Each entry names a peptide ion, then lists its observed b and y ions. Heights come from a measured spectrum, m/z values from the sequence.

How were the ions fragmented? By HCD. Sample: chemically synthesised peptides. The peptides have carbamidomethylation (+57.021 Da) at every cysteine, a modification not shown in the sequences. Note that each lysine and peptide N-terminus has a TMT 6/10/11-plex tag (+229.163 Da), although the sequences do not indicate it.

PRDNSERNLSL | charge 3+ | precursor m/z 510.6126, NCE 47
132.102 | 96 [y1]
219.134 | 64 [y2]
242.166 | 44 [b2 2+]
299.679 | 86 [b3 2+]
356.701 | 24 [b4 2+]
400.217 | 54 [b5 2+]
464.738 | 100 [b6 2+]
483.324 | 14 [b2]
542.788 | 14 [b7 2+]
598.351 | 20 [b3]
602.362 | 20 [y5]
818.437 | 16 [y7]
928.469 | 34 [b6]
932.480 | 26 [y8]
1047.506 | 16 [y9]

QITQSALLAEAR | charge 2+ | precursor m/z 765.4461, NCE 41
175.119 | 56 [y1]
246.156 | 82 [y2]
358.229 | 100 [b1]
372.224 | 2 [y7 2+]
375.199 | 6 [y3]
446.236 | 11 [y4]
471.313 | 33 [b2]
559.320 | 8 [y5]
572.361 | 21 [b3]
672.404 | 11 [y6]
700.419 | 18 [b4]
743.441 | 11 [y7]
787.451 | 27 [b5]
830.473 | 21 [y8]
858.488 | 53 [b6]
958.532 | 12 [y9]
971.572 | 33 [b7]
1059.579 | 30 [y10]
1084.656 | 8 [b8]
1155.693 | 4 [b9]
1172.663 | 24 [y11]
1284.736 | 3 [b10]

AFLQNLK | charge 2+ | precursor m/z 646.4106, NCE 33
301.207 | 76 [b1]
376.276 | 100 [y1]
448.276 | 66 [b2]
489.360 | 25 [y2]
603.403 | 43 [y3]
689.418 | 35 [b4]
731.461 | 45 [y4]
803.461 | 27 [b5]
844.545 | 28 [y5]
916.545 | 23 [b6]
991.614 | 31 [y6]